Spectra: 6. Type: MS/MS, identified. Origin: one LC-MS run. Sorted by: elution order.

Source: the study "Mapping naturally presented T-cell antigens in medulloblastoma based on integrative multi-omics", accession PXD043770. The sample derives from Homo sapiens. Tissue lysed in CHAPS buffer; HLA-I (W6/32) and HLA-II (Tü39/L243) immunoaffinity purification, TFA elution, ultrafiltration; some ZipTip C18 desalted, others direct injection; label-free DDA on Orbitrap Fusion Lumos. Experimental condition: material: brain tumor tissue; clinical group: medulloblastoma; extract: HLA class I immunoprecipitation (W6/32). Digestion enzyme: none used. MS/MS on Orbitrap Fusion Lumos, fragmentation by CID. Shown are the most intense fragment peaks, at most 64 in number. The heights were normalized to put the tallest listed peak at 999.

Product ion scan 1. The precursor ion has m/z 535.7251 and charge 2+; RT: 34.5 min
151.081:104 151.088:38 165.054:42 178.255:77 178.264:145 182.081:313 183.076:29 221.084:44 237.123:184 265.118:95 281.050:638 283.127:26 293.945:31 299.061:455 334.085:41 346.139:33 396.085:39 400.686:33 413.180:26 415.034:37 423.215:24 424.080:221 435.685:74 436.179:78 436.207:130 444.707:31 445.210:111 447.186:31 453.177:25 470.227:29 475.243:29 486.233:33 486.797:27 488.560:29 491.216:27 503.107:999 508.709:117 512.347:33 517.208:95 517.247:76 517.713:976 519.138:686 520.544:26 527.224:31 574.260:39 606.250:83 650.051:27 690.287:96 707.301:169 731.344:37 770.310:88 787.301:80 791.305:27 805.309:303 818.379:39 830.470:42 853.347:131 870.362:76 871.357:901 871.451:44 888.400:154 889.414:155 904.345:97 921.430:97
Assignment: EAYTDHATY - almost certain
PTMs: none | Precursor error: +0.4 ppm | Bonds covered: 6 of 8 | Measured neutral mass: 1069.436 Da | Residues the ladder does not order: E1-A2, H6-A7
Peak labels: {"871.357": "b8-H2O", "182.081": "y1", "707.301": "y6", "265.118": "y2-H2O", "770.310": "b7-H2O", "606.250": "y5", "436.179": "b8-H2O(2+)", "870.362": "y7", "435.685": "y7(2+)", "346.139": "b3-H2O", "447.186": "b4-H2O", "183.076": "b2-H2O", "491.216": "y4", "283.127": "y2"}

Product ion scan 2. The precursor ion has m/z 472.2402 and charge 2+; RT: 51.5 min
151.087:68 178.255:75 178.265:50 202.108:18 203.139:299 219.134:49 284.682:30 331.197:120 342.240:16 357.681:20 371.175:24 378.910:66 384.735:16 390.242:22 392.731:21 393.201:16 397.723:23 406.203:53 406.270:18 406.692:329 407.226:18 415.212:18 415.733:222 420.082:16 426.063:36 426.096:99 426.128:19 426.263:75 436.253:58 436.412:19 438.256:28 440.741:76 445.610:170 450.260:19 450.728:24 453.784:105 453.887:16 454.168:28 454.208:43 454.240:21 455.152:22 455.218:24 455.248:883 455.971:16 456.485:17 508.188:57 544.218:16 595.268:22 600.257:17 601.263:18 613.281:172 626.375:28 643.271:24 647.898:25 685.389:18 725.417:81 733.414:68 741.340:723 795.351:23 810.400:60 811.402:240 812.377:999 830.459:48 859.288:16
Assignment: LPEDSAQAL - highly likely
PTMs: none | Precursor error: +0.0 ppm | Bonds covered: 3 of 8 | Measured neutral mass: 942.466 Da | Residues the ladder does not order: L1-A6
Peak labels: {"812.377": "b8", "741.340": "b7", "203.139": "y2", "613.281": "b6", "331.197": "y3", "795.351": "b8-NH3", "595.268": "b6-H2O"}

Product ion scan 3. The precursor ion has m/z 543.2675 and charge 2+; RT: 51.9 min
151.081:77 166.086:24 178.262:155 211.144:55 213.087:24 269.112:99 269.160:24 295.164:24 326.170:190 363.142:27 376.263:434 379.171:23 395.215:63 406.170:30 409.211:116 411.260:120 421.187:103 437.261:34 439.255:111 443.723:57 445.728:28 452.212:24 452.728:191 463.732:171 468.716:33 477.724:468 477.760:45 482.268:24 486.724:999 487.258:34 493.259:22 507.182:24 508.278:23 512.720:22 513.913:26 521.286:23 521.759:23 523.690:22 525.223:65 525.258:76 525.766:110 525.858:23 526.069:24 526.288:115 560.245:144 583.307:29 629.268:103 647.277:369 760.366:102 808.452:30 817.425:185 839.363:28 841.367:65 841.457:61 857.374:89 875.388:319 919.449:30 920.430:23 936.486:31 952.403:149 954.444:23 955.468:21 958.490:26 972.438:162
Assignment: LPDLSGPHSY - almost certain
PTMs: none | Precursor error: +1.4 ppm | Bonds covered: 9 of 9 | Measured neutral mass: 1084.520 Da | Residues the ladder does not order: none
Peak labels: {"486.724": "y9(2+)", "647.277": "y6", "875.388": "y8", "452.728": "b9(2+)", "326.170": "b3", "817.425": "b8", "972.438": "y9", "560.245": "y5", "411.260": "a4", "409.211": "b8(2+)", "526.288": "b5", "439.255": "b4", "629.268": "y6-H2O", "760.366": "y7", "269.112": "y2", "857.374": "y8-H2O", "443.723": "b9-H2O(2+)", "211.144": "b2", "406.170": "y3", "583.307": "b6", "213.087": "internal PD", "508.278": "b5-H2O", "379.171": "internal SGPH"}

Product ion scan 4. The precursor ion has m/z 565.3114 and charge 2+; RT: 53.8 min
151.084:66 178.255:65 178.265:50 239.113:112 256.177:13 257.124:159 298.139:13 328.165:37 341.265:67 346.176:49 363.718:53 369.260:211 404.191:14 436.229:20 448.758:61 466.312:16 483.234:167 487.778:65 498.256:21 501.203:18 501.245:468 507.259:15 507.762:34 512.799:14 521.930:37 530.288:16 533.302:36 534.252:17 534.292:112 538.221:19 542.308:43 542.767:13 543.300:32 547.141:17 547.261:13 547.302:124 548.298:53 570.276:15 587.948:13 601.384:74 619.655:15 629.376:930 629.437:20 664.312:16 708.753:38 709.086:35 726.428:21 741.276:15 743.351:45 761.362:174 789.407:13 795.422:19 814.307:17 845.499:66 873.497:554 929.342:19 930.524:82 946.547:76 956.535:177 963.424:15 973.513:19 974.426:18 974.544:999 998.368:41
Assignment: RVLPYPFTH - almost certain
PTMs: none | Precursor error: +0.2 ppm | Bonds covered: 8 of 8 | Measured neutral mass: 1128.608 Da | Residues the ladder does not order: none
Peak labels: {"974.544": "b8", "629.376": "b5", "873.497": "b7", "501.245": "y4", "369.260": "b3", "956.535": "b8-H2O", "761.362": "y6", "483.234": "y4-H2O", "257.124": "y2", "239.113": "y2-H2O", "946.547": "a8", "601.384": "a5", "341.265": "a3", "845.499": "a7", "487.778": "b8(2+)", "363.718": "b6(2+)", "346.176": "internal PFT", "743.351": "y6-H2O", "328.165": "internal PFT-H2O", "726.428": "b6", "973.513": "y8", "664.312": "y5", "466.312": "b4", "404.191": "y3", "256.177": "b2"}

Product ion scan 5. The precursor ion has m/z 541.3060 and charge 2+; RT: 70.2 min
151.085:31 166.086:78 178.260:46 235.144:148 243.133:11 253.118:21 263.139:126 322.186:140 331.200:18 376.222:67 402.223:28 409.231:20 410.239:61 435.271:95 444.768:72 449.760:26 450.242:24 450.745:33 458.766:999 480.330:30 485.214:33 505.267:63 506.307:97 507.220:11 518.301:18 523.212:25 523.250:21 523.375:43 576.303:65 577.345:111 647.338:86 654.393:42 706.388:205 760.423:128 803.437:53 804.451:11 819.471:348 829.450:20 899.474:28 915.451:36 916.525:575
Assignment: VYIEAAIRF - almost certain
PTMs: none | Precursor error: +0.6 ppm | Bonds covered: 7 of 8 | Measured neutral mass: 1080.597 Da | Residues the ladder does not order: V1-Y2
Peak labels: {"458.766": "b8(2+)", "916.525": "b8", "819.471": "y7", "706.388": "y6", "235.144": "a2", "322.186": "y2", "760.423": "b7", "263.139": "b2", "577.345": "y5", "506.307": "y4", "435.271": "y3", "647.338": "b6", "166.086": "y1", "376.222": "b3", "576.303": "b5", "505.267": "b4", "410.239": "y7(2+)", "449.760": "b8-H2O(2+)", "243.133": "internal IE"}

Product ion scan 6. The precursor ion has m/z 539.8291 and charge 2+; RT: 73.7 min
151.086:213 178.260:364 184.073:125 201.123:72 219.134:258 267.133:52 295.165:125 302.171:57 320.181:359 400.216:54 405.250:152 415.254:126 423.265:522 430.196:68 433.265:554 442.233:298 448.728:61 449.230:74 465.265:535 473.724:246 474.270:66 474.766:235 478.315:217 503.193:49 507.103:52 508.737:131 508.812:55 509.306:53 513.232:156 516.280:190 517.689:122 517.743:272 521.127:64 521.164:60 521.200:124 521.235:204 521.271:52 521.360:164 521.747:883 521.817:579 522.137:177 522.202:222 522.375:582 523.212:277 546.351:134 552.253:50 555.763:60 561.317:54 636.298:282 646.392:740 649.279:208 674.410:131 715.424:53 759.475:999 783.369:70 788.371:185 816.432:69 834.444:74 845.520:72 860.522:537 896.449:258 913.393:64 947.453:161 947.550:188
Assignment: KYLQILTSL - almost certain
PTMs: none | Precursor error: +0.2 ppm | Bonds covered: 6 of 8 | Measured neutral mass: 1077.644 Da | Residues the ladder does not order: K1-L3
Peak labels: {"759.475": "b6", "646.392": "b5", "433.265": "y4", "860.522": "b7", "320.181": "y3", "219.134": "y2", "516.280": "b4-NH3", "947.550": "b8", "405.250": "b3", "546.351": "y5", "674.410": "y6", "415.254": "y4-H2O", "201.123": "y2-H2O", "302.171": "y3-H2O"}